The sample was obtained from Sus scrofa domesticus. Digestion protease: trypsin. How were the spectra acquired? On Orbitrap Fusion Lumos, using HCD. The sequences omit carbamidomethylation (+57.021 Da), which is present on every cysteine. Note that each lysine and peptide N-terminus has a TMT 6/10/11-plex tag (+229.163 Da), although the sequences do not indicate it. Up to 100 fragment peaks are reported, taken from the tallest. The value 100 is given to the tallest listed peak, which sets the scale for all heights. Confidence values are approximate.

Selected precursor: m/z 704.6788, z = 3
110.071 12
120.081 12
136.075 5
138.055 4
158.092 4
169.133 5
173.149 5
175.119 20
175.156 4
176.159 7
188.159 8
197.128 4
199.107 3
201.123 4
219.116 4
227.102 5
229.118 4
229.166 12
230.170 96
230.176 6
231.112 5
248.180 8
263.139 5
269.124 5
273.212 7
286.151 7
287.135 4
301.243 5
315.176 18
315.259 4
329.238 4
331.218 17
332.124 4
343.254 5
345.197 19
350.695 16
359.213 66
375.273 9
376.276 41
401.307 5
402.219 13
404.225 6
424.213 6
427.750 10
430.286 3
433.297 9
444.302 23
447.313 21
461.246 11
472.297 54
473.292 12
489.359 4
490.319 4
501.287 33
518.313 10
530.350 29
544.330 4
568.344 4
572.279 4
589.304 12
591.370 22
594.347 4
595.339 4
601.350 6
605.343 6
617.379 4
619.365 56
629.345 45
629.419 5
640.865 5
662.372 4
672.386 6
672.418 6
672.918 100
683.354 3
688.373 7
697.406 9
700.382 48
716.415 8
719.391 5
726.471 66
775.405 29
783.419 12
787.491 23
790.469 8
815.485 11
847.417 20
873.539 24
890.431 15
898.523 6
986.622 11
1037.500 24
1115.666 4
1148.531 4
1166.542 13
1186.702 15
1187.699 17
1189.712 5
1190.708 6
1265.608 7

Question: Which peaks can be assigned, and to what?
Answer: 120.08 = F immonium; 158.09 = y1-NH3; 175.12 = y1; 230.17 = intact tag; 269.12 = QSA-H2O internal; 286.15 = y2-NH3; 287.14 = QSA internal; 345.20 = b1; 402.22 = b2; 461.25 = y4; 473.29 = a3; 501.29 = b3; 572.28 = y5-NH3; 589.30 = y5; 601.35 = a4; 629.35 = b4; 672.39 = a5; 683.35 = b5-NH3; 688.37 = y6; 700.38 = b5; 775.41 = y7; 783.42 = b6-CH4SO; 847.42 = b6; 890.43 = y8; 1037.50 = y9; 1148.53 = y10-H2O; 1166.54 = y10; 1265.61 = y11

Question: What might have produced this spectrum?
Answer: N[Deamidated]GVQAM[Oxidation]VEFDSVQSAQR
Confidence: 0.99
Could also be: -